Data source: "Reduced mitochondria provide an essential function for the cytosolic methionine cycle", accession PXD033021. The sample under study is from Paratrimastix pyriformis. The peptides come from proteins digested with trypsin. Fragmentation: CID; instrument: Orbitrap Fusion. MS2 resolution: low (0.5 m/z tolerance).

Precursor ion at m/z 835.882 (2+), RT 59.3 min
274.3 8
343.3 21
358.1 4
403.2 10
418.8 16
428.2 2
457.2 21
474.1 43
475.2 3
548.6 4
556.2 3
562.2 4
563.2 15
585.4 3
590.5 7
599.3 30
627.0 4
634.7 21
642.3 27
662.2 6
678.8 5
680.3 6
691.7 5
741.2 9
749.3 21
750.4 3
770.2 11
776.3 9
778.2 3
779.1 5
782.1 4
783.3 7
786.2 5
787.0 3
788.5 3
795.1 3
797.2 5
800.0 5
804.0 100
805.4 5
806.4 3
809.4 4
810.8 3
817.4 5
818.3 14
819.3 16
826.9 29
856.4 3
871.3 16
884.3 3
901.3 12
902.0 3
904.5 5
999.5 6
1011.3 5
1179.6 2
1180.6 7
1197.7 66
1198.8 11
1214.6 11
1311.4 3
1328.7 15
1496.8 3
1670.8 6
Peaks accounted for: 343.3: y3 +PAR; 585.4: y5 +QN; 642.3: y6 +G; 770.2: y7 +Q; 871.3: y8 +T; 999.5: y9 +Q; 1197.7: y11 +PT; 599.3: y11^2; 634.7: y12^2 +A; 749.3: y14^2 +DN; 403.2: b3 +(+42.01)-MDN; 474.1: b4 +A; 901.3: b8; 1214.6: b11 +QGQ; 1328.7: b12 +N; 1496.8: b14 +PA; 1179.6: y11-18; 1180.6: y11-17; 783.3: b7-17; 884.3: b8-17; 1011.3: b9-18; 1311.4: b12-17; 457.2: y4 or b4-17; 826.9: prec-18^2; 475.2: b4 13C; 1198.8: y11 13C
Suggested sequence: (+42.01)-MDNAPTQTQGQNPAR
Estimated probability: 0.99
Next best: none
Modifications: acetylation on the N-terminus; Formula: C66H107N23O26S; Theoretical neutral mass: 1669.7478 Da; Bond coverage: 11 of 14; Species: Paratrimastix pyriformis; Neutral mass: 1669.749 Da; Residues whose order the peaks leave open: D2-N3, P5-T6, P13-A14